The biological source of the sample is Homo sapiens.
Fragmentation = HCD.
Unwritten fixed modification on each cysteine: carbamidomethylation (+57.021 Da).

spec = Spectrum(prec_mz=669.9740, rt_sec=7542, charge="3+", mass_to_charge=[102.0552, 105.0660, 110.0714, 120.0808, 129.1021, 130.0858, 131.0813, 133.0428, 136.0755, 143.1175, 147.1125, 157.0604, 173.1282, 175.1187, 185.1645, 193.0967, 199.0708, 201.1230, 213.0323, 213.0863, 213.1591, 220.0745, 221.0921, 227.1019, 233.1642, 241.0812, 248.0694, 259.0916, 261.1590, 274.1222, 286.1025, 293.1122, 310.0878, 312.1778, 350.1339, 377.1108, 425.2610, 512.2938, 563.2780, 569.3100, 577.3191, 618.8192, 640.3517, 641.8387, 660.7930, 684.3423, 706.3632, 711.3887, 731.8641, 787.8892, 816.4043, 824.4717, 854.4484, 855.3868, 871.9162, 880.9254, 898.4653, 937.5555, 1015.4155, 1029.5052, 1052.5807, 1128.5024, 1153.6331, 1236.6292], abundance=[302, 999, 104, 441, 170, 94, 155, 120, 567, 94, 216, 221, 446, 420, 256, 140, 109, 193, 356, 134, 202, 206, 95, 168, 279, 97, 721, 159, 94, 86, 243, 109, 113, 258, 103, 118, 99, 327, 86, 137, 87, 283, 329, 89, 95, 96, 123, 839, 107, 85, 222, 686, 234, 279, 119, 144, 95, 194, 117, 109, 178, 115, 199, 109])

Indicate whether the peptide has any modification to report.
None to report.

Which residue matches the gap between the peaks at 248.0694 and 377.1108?
The gap amounts to 129.0414; the matching residue is glutamate (E) at residue mass 129.0426.

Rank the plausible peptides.
SCEGYEETDILAQSLHR [confident, 99%]

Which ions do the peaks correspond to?
m/z 102.0552: Imm-E
m/z 110.0714: Imm-H
m/z 133.0428: Imm-C(cam)
m/z 136.0755: Imm-Y
m/z 173.1282: int SL-CO
m/z 175.1187: y1
m/z 193.0967: int GY-CO
m/z 201.1230: int SL
m/z 220.0745: a2
m/z 221.0921: int GY
m/z 241.0812: int EE-H2O
m/z 248.0694: b2
m/z 259.0916: int EE
m/z 293.1122: int YE
m/z 312.1778: y2
m/z 350.1339: int EGY
m/z 377.1108: b3
m/z 425.2610: y3
m/z 512.2938: y4
m/z 577.3191: y10(2+)
m/z 640.3517: y5
m/z 641.8387: y11(2+)
m/z 706.3632: y12(2+)
m/z 711.3887: y6
m/z 787.8892: y13(2+)
m/z 816.4043: y14(2+)
m/z 824.4717: y7
m/z 871.9162: y15-H2O(2+)
m/z 880.9254: y15(2+)
m/z 937.5555: y8
m/z 1052.5807: y9
m/z 1153.6331: y10

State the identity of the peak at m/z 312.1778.
Assignment for m/z 312.1778: y2, i.e. the last 2 residues (HR), charge 1+.

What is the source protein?
ADP-ribosylhydrolase ARH3 (ADPRS, Q9NX46), residues 342 to 358.

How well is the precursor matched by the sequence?
Compared with the calculated m/z (669.9741), the error amounts to -0.1 ppm.